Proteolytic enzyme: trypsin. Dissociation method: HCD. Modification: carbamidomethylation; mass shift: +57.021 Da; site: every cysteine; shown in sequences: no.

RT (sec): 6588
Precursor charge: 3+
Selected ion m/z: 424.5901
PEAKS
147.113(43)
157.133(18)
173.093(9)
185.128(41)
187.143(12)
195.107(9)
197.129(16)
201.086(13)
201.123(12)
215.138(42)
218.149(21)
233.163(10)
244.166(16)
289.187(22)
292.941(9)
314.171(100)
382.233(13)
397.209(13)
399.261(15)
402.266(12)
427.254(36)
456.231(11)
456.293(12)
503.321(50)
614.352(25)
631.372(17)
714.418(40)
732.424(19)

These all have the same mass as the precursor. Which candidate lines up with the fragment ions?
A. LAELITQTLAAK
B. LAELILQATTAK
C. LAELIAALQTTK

A - LAELITQTLAAK. b and y ions with a match: 10 for A, 6 for B and 5 for C.

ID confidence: 99%
Matched peaks:
ion	m/z
y1	147.113
a2	157.133
int(AE-CO)	173.093
b2	185.128
int(IT-CO)	187.143
int(IT-H2O)	197.129
int(AE)	201.086
y2-NH3	201.123
int(IT)	215.138
y2	218.149
y3	289.187
b3	314.171
a4	399.261
y4	402.266
b4	427.254
y5	503.321
y6-NH3	614.352
y6	631.372
y7-H2O	714.418
y7	732.424